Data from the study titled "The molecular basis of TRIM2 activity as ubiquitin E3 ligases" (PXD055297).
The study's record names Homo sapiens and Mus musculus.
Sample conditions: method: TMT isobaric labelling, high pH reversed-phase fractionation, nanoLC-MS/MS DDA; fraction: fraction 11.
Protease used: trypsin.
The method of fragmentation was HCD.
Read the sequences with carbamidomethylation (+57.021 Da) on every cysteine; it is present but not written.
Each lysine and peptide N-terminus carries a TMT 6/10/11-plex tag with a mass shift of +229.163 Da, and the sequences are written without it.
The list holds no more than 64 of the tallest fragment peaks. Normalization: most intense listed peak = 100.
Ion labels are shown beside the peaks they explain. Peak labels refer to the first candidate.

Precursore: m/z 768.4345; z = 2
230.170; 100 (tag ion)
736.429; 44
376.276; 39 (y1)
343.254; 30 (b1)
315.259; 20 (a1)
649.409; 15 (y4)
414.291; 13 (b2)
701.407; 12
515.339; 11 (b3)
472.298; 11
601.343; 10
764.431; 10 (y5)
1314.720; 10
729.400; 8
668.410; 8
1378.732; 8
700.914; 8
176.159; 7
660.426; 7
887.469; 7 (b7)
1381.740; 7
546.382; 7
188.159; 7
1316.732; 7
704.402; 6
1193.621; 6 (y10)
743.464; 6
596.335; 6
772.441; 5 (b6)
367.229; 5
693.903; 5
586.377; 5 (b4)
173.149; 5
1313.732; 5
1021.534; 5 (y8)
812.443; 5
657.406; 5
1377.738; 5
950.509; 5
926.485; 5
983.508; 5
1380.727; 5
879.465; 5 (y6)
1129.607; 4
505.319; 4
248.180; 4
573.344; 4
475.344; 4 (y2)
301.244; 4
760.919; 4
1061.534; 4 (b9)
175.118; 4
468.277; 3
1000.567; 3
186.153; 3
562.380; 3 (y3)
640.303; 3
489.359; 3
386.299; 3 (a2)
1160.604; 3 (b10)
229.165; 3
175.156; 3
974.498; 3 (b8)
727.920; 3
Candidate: LATAADDSSVK
Conf.: 0.99
Other contenders: none found
Error: -4.2 ppm | Bonds covered: 10 of 10 | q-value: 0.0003 | Precursor neutral mass: 1534.854 Da | Peptide ends: one end was not made by the enzyme